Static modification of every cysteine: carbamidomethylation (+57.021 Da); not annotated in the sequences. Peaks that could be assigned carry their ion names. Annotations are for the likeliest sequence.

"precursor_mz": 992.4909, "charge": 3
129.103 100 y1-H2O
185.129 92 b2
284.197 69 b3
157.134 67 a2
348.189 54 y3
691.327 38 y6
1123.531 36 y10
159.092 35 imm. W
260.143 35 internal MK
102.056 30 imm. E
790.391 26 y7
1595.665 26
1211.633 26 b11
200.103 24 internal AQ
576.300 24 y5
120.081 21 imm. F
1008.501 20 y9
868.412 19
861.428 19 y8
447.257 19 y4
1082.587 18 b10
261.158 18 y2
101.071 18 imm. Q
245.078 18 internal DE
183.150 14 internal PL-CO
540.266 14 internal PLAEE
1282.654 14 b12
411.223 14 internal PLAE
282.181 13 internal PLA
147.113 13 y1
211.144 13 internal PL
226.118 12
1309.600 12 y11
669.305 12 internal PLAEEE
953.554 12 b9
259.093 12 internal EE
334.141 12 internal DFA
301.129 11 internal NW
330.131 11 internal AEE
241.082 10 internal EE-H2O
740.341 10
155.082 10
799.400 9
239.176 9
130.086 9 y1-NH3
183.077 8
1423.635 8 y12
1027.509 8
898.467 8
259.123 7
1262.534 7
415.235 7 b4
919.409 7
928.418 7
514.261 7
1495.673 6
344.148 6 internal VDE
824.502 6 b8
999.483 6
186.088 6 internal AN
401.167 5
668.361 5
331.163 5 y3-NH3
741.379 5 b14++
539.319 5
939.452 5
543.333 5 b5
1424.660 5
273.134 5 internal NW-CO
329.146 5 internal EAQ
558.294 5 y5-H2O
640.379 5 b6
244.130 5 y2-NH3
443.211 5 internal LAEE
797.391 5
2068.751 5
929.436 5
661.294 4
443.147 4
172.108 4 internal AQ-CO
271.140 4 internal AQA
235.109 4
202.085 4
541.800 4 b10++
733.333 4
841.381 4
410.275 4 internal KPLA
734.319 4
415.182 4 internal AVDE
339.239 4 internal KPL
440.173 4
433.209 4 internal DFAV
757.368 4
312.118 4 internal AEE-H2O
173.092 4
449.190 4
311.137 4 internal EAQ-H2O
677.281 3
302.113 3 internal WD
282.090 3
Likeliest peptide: ALVMKPLAEEEAQAANWDFAVDEVSNK [firm]
Modified residues: none; Formula: C131H203N33O44S; Mass error: +4.2 ppm; Backbone bonds with an ion: 23 of 26; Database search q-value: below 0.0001; Residues the ladder does not order: A1-L2, L7-A8, Q13-A14

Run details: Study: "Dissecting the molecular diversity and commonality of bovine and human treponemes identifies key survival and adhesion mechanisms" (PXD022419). Experimental condition: material: cell pellet. The protein sample was treated with trypsin for digestion. Instrument: Q Exactive.